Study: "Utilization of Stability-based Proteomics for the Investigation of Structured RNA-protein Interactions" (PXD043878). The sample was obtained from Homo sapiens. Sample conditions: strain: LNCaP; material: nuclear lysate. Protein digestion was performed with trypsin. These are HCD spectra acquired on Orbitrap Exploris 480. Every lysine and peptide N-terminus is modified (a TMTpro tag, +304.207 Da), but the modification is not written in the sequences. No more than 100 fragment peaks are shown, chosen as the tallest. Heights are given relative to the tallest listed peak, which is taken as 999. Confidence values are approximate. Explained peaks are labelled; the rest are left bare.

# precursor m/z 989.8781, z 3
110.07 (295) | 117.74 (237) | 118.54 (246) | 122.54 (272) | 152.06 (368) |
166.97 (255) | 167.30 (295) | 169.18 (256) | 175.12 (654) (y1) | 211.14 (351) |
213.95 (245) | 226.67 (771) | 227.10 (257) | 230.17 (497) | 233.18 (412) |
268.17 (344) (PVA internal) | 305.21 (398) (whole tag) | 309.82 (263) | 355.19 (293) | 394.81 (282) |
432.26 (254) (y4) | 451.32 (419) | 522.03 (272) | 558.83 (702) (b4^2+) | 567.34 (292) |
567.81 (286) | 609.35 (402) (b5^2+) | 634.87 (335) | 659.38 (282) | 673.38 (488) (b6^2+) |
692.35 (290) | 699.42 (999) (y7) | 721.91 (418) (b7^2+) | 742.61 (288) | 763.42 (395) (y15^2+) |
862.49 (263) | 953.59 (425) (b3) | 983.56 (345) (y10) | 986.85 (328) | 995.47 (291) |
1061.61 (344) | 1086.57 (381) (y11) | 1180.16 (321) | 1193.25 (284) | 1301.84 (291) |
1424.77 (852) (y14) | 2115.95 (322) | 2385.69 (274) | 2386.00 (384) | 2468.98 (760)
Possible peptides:
1. KSEYTQPTPIQCQGVPVALSGR (confident)
PTMs: only the fixed ones; Formula: C118[13C]14H217N31[15N]4O39S; Calculated monoisotopic mass: 2966.6145 Da; Explained intensity: 37%; Bonds covered: 11 of 21; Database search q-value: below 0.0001; From protein: ATP-dependent RNA helicase DDX42 (DDX42, Q86XP3); Residues: 270-291; Protein's organism: Homo sapiens; Neutral mass: 2966.612 Da